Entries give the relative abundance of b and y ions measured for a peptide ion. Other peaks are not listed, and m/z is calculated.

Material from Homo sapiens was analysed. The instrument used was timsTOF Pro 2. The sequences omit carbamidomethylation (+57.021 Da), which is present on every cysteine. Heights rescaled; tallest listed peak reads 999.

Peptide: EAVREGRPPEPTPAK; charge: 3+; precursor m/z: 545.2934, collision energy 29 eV
• 315.203 / 403 y3
• 513.303 / 634 y5
• 525.291 / 480 y10(2+)
• 561.289 / 668 b10(2+)
• 585.299 / 375 b5
• 660.339 / 538 b12(2+)
• 744.384 / 999 b14(2+)
• 798.422 / 874 b7
• 836.451 / 447 y8

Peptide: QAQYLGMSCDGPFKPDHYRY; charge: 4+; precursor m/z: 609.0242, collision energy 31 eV
• 328.162 / 29 b3
• 338.182 / 134 y2
• 425.696 / 383 y6(2+)
• 489.743 / 287 y7(2+)
• 491.225 / 639 b4
• 501.246 / 236 y3
• 563.277 / 364 y8(2+)
• 604.309 / 405 b5
• 611.804 / 358 y9(2+)
• 638.305 / 625 y4
• 640.315 / 875 y10(2+)
• 661.330 / 329 b6
• 697.828 / 539 y11(2+)
• 753.331 / 179 y5
• 777.843 / 259 y12(2+)
• 792.353 / 424 b14(2+)
• 792.371 / 456 b7
• 821.359 / 999 y13(2+)
• 850.384 / 958 y6
• 879.403 / 67 b8
• 886.880 / 214 y14(2+)
• 915.390 / 639 y15(2+)
• 971.932 / 418 y16(2+)
• 978.479 / 227 y7
• 1053.464 / 163 y17(2+)
• 1125.548 / 160 y8
• 1222.600 / 322 y9
• 1279.622 / 207 y10

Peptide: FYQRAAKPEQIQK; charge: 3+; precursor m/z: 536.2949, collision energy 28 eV
• 275.171 / 530 y2
• 371.708 / 565 y6(2+)
• 388.255 / 130 y3
• 433.238 / 621 b7(2+)
• 435.756 / 482 y7(2+)
• 481.764 / 569 b8(2+)
• 516.314 / 504 y4
• 546.285 / 517 b9(2+)
• 595.299 / 330 b4
• 610.315 / 582 b10(2+)
• 645.357 / 213 y5
• 648.873 / 882 y11(2+)
• 666.336 / 443 b5
• 666.857 / 334 b11(2+)
• 730.404 / 395 y12(2+)
• 730.886 / 556 b12(2+)
• 737.373 / 842 b6
• 742.409 / 447 y6
• 865.468 / 999 b7
• 870.504 / 213 y7
• 941.541 / 443 y8
• 1219.622 / 374 b10

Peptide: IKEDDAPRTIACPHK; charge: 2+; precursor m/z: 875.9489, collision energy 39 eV
• 371.229 / 76 b3
• 381.224 / 652 y3
• 601.283 / 999 b5
• 672.320 / 686 b6
• 1210.643 / 474 b11

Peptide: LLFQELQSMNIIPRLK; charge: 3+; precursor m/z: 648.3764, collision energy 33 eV
• 227.175 / 618 b2
• 374.244 / 303 b3
• 492.805 / 509 y8(2+)
• 502.302 / 593 b4
• 513.351 / 999 y4
• 536.321 / 430 y9(2+)
• 600.350 / 363 y10(2+)
• 626.435 / 963 y5
• 631.345 / 412 b5
• 656.892 / 587 y11(2+)
• 721.413 / 581 y12(2+)
• 739.519 / 520 y6
• 744.429 / 460 b6
• 785.443 / 442 y13(2+)
• 842.466 / 696 b14(2+)
• 853.562 / 581 y7
• 858.977 / 944 y14(2+)
• 872.488 / 345 b7
• 915.519 / 497 y15(2+)
• 959.520 / 351 b8
• 984.602 / 478 y8
• 1071.634 / 636 y9
• 1199.693 / 394 y10
• 1204.603 / 490 b10
• 1441.820 / 327 y12

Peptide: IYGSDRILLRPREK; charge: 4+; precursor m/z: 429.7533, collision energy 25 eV
• 432.257 / 999 y3
• 529.309 / 781 y4
• 685.410 / 436 y5
• 692.336 / 545 b6
• 805.420 / 587 b7
• 918.504 / 418 b8

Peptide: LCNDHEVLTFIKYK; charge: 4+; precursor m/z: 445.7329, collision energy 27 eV
• 310.176 / 999 y2
• 438.271 / 719 y3
• 640.251 / 110 b5
• 698.424 / 829 y5
• 799.471 / 569 y6
• 868.362 / 589 b7
• 912.555 / 490 y7

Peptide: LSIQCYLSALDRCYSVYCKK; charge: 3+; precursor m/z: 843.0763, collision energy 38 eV
• 435.238 / 338 y3
• 442.266 / 69 b4
• 554.252 / 227 y8(2+)
• 598.302 / 560 y4
• 602.297 / 312 b5
• 746.358 / 460 y11(2+)
• 781.876 / 608 y12(2+)
• 784.402 / 460 y6
• 825.392 / 502 y13(2+)
• 872.413 / 550 b14(2+)
• 963.466 / 576 y15(2+)
• 965.464 / 460 b16(2+)
• 965.476 / 470 b8
• 1043.481 / 999 y16(2+)
• 1107.496 / 190 y8
• 1107.511 / 460 y17(2+)
• 1164.053 / 507 y18(2+)
• 1207.569 / 280 y19(2+)

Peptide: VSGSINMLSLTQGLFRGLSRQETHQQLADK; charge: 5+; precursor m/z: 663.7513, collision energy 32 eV
• 262.140 / 500 y2
• 331.161 / 910 b4
• 333.177 / 637 y3
• 470.746 / 999 y8(2+)
• 558.288 / 781 b6
• 599.297 / 322 y10(2+)
• 689.329 / 669 b7
• 802.413 / 685 b8
• 839.437 / 524 y7
• 981.527 / 685 b19(2+)
• 1231.635 / 749 b12